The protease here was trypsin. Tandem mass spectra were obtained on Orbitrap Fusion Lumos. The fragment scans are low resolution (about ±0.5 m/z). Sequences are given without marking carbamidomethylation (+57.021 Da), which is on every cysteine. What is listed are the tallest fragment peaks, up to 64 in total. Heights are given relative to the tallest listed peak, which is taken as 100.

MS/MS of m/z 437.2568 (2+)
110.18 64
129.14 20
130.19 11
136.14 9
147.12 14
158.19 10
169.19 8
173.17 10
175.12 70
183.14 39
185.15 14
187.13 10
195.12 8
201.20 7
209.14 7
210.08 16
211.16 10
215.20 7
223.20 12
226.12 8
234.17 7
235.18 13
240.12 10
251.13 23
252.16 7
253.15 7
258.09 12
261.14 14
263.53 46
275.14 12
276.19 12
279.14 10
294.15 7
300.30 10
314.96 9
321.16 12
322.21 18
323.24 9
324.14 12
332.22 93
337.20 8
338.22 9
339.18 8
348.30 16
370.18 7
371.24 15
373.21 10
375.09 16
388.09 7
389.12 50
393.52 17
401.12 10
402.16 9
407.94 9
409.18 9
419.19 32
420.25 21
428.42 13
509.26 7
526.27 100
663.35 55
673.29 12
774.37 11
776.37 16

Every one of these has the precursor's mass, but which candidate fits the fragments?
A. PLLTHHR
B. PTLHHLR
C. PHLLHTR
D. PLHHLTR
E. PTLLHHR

D - PLHHLTR.

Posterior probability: 99%
Explained peaks: H immonium 110.18; y1 175.12; a2 183.14; b2 211.16; y2-H2O 258.09; y4^2+ 263.53; y2 276.19; y5^2+ 332.22; b3 348.30; y3-H2O 371.24; y3 or y6^2+ 389.12; precursor-H2O^2+ 428.42; y4-NH3 509.26; y4 526.27; y5 663.35; y6 776.37